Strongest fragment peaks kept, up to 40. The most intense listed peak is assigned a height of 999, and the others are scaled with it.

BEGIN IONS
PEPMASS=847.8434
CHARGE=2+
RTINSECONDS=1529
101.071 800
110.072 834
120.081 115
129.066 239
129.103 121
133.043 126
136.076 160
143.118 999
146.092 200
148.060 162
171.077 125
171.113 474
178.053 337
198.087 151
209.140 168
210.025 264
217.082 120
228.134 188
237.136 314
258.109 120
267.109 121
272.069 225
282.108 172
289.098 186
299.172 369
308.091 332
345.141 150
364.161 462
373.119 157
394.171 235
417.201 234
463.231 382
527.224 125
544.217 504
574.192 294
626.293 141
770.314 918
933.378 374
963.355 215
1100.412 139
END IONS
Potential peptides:
* AVQC[Carbamidomethyl]TSDYPEHVC[Carbamidomethyl]E: 0.99
Modified residues: carbamidomethylation on C4 and carbamidomethylation on C13
Monoisotopic mass: 1693.6712 Da
Mass error: +0.6 ppm
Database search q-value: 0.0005
Cleavage: one end was not made by the enzyme
Order taken from the database: A1-V2, C4-D7, P9-E10, H11-V12
Fragment annotation: Q immonium = 101.071, H immonium = 110.072, C(cam) immonium = 133.043, Y immonium = 136.076, a2 = 143.118, y1 = 148.060, b2 = 171.113, int HV-CO = 209.140, int VQ = 228.134, int HV = 237.136, int EH = 267.109, int QC[Carbamidomethyl] = 289.098, b3 = 299.172, y2 = 308.091, int PEH = 364.161, int PEHV = 463.231, int YPEH = 527.224, y4 = 544.217, y6 = 770.314, y7 = 933.378

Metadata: The sample material stems from Mus musculus. Protein digestion was performed with trypsin. The experiment used Q Exactive HF as its mass spectrometer.